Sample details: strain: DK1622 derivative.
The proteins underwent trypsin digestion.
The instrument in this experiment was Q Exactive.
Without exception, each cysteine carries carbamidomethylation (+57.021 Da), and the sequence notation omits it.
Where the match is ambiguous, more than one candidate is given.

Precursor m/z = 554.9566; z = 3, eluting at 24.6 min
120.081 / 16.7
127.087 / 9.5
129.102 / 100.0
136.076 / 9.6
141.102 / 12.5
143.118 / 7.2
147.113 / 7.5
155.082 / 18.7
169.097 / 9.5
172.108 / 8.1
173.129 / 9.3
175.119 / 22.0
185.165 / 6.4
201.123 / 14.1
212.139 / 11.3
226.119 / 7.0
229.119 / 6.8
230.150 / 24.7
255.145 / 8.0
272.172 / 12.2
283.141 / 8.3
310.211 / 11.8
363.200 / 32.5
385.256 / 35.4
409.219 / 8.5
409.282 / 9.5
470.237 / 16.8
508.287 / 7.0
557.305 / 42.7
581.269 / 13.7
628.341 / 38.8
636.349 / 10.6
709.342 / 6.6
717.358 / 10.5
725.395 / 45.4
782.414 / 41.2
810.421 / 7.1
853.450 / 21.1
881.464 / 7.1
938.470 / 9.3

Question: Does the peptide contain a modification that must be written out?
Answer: No modifications to list.

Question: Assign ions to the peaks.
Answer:
725.395  y7
557.305  y5
782.414  y8
628.341  y6
385.256  y3
363.200  y7 2+
230.150  b2
175.119  y1
853.450  y9
155.082  int(PG)
201.123  int(DL-CO)
141.102  int(PA-CO)
272.172  y2
212.139  b2-H2O
717.358  y16 2+
127.087  int(PG-CO)
169.097  int(PA)
938.470  b11
283.141  int(PGQ)
255.145  y2-NH3
226.119  int(AGP)
229.119  int(DL)

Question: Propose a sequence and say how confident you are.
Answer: TKPGSGPGQAGPAGDLPR
ID confidence: confident
Could also be: none close

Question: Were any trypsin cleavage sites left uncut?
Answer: There are none.

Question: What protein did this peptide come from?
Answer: Transcriptional regulator, MarR family (MXAN_6486, Q1CYB5), residues 15 to 32.